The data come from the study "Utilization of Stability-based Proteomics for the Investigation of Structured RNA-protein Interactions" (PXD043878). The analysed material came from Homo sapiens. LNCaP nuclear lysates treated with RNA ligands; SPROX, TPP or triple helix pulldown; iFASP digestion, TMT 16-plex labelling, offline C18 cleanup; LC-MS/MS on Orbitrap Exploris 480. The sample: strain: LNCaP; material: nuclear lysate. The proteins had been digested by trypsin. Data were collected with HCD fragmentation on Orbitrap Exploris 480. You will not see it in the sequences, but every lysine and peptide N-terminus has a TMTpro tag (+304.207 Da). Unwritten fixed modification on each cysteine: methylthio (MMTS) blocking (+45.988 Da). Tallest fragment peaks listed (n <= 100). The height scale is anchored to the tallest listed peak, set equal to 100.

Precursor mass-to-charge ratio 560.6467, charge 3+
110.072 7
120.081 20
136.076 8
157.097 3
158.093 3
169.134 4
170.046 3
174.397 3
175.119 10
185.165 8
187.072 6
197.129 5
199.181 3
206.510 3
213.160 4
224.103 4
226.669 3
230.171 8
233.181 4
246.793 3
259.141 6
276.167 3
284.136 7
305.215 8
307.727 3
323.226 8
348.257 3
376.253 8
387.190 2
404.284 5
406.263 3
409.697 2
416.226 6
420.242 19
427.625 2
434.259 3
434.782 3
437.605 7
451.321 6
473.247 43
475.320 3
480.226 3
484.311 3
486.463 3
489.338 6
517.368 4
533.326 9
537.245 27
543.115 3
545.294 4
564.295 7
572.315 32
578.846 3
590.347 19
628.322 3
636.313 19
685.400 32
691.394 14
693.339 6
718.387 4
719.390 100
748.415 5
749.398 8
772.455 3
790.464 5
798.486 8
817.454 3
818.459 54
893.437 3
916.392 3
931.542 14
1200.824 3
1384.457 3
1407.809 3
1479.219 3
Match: DIGEVILVGGM(+15.99)TR (near certain, 99%)
Modified residues: oxidation on M11
Molecular formula: C66[13C]7H127N17[15N]2O23S
Monoisotopic mass: 1678.9248 Da
Bonds covered: 11 of 12
Protein's organism: Homo sapiens
Interpreted peaks: internal-VG 157.097 | y1-NH3 158.093 | y1 175.119 | internal-VI-CO 185.165 | internal-GE 187.072 | internal-VI 213.160 | y2-NH3 259.141 | y2 276.167 | intact tag 305.215 | y4-CH4SO 416.226 | b1 420.242 | y5-CH4SO 473.247 | y4 480.226 | b2 533.326 | y5 537.245 | y6-CH4SO 572.315 | b3 590.347 | y6 636.313 | y7-CH4SO 685.400 | a4 691.394 | b4 719.390 | y7 749.398 | a5 790.464 | y8-CH4SO 798.486 | b5 818.459 | b6 931.542